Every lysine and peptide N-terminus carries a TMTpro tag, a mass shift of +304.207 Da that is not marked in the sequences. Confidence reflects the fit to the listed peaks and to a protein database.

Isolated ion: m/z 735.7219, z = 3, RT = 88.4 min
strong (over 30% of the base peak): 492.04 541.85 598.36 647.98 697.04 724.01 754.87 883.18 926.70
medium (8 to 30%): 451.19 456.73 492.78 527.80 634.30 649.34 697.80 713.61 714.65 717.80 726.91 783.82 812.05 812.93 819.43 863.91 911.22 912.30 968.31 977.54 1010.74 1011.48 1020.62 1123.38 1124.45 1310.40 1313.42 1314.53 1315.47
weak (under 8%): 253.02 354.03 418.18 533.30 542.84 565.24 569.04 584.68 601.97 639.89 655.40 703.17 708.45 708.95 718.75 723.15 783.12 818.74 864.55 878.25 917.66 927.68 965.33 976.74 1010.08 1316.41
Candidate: IAHDNGAVIVVDGAQSTPH
Certainty: 99%
Precursor mass error: -3.2 ppm
Backbone bonds with an ion: 11 of 18
Cleavage: one end was not made by the enzyme
Peaks accounted for: 253.02: y2, 354.03: y3, 418.18: b1, 492.04: b7++, 541.85: b8++, 569.04: y5, 598.36: b9++ or a3, 647.98: b10++, 697.04: y7, 723.15: b4-H2O, 754.87: b12++, 783.82: b13++, 812.05: y8, 819.43: b14++, 883.18: b15++, 911.22: y9, 926.70: b16++, 965.33: b7-H2O, 968.31: b17-NH3++ or b17-H2O++, 976.74: b17++, 1123.38: y11, 1124.45: y11 13C

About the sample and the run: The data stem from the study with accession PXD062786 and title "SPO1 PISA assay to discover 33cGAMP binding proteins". The material is from Bacillus phage SPO1. Conditions of this sample: material: phage-infected cell lysate; extract: soluble protein after heat treatment (PISA); multiplexed conditions: buffer control, 3′3′-cGAMP 200 µM, 3′3′-cGG 200 µM; heat gradient 48–58 °C. Enzyme used for proteolysis: trypsin. How were the spectra acquired? On Orbitrap Eclipse, using CID. MS2 resolution: low (0.5 m/z tolerance).